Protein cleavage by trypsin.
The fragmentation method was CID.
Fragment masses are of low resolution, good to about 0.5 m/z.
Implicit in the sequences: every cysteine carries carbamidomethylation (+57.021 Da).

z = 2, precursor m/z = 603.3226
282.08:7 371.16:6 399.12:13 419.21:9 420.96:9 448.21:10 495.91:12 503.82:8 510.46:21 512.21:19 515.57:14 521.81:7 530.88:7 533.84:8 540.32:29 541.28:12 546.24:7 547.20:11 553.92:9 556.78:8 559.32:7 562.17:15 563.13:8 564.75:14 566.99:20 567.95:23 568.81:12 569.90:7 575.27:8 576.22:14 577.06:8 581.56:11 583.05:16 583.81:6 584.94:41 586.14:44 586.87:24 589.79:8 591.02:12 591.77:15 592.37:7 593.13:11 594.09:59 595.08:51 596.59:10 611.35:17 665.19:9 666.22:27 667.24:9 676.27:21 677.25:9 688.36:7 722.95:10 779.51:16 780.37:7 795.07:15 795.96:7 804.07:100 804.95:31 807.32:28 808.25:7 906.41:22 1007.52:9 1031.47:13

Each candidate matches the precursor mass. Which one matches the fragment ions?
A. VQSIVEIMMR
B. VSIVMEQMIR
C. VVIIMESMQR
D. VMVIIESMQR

Answer: B

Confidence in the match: 99%
Fragment matches:
282.08: b3-H2O
371.16: a4
399.12: b4
419.21: y3
510.46: y8²⁺
512.21: b5-H2O
547.20: y4
553.92: y9²⁺
594.09: precursor-H2O²⁺
676.27: y5
677.25: y5 iso1
807.32: y6
808.25: y6 iso1
906.41: y7
1031.47: b9